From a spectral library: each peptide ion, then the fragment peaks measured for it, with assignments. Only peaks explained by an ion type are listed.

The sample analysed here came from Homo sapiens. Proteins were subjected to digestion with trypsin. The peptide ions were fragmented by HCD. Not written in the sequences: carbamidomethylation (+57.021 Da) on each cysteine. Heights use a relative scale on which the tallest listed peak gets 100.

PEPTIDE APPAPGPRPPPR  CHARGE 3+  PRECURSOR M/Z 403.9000
-----
mass 112.087; rel_int 2; label imm(R-NH3)
mass 127.087; rel_int 1; label int. PG-CO
mass 141.102; rel_int 23; label a2
mass 155.082; rel_int 2; label int. PG
mass 169.097; rel_int 12; label b2
mass 175.119; rel_int 8; label y1
mass 347.870; rel_int 1; label y10^3+
mass 351.706; rel_int 1; label y6-NH3^2+
mass 380.221; rel_int 6; label y7-NH3^2+
mass 408.236; rel_int 1; label int. PGPR
mass 428.743; rel_int 12; label y8-NH3^2+
mass 437.256; rel_int 14; label y8^2+
mass 464.262; rel_int 2; label y9-NH3^2+
mass 466.278; rel_int 4; label y4
mass 472.775; rel_int 7; label y9^2+
mass 512.787; rel_int 2; label y10-NH3^2+
mass 521.301; rel_int 100; label y10^2+
mass 569.828; rel_int 4; label y11^2+
mass 576.325; rel_int 1; label int. PAPGPR
mass 702.405; rel_int 1; label y6-NH3
mass 759.426; rel_int 2; label y7-NH3
mass 856.479; rel_int 4; label y8-NH3
mass 873.506; rel_int 1; label y8
-----
Probability correct: 0.99